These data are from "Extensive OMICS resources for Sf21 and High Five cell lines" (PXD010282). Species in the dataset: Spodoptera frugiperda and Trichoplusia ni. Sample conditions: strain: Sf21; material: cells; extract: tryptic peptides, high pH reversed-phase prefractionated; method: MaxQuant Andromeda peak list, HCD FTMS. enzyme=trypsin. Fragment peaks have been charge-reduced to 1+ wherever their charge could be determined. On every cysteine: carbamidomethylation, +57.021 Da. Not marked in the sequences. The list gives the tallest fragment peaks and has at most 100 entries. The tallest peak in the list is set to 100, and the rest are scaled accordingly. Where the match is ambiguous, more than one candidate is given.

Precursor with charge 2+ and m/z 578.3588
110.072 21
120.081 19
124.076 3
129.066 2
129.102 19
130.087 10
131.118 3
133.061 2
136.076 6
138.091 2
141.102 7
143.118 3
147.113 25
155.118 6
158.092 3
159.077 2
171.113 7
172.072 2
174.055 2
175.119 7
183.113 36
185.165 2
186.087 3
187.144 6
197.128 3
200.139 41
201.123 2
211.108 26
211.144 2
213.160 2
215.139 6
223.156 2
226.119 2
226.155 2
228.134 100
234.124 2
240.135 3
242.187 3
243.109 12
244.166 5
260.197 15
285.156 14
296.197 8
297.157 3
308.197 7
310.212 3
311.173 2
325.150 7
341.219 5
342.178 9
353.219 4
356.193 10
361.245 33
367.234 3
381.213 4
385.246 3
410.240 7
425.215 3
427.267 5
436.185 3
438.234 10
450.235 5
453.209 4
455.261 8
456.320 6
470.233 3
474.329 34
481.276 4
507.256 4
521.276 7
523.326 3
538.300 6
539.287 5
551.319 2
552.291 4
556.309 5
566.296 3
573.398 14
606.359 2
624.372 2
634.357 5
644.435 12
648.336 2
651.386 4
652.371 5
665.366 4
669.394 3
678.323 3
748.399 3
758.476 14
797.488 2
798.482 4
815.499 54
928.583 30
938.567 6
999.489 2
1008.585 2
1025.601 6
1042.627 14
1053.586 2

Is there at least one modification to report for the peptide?
No reportable modification.

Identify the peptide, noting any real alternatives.
INLGNAVLTLK
Assignment confidence: 99%

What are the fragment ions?
129.102 y1-H2O+; 130.087 y1-NH3+; 143.118 int. LG-CO; 147.113 y1+; 158.092 int. NA-CO; 171.113 int. LG; 172.072 int. GN; 185.165 int. VL-CO; 186.087 int. NA; 187.144 int. LT-CO; 197.128 int. LT-H2O; 200.139 a2+; 211.108 b2-NH3+; 213.160 int. VL; 215.139 int. LT; 228.134 b2+; 242.187 y2-H2O+; 243.109 int. GNA; 260.197 y2+; 285.156 int. NLG; 341.219 b3+; 342.178 int. GNAV; 356.193 int. LGNA; 361.245 y3+; 381.213 b4-NH3+; 385.246 int. AVLT; 456.320 y4-H2O+; 474.329 y4+; 566.296 b6-NH3+; 573.398 y5+; 644.435 y6+; 665.366 b7-NH3+; 758.476 y7+; 797.488 y8-H2O+; 815.499 y8+; 928.583 y9+; 1025.601 y10-NH3+; 1042.627 y10+

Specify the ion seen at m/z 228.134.
The peak at m/z 228.134 is the ion b2+, which here means the first 2 residues (IN), charge 1+.

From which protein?
RNA helicase (LOC118273201, A0A2H1WMD2, Spodoptera frugiperda), residues 601 to 611; it is shared, with other genes numbering 1.

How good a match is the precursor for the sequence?
The deviation from the calculated m/z of 578.3584 is +0.6 ppm.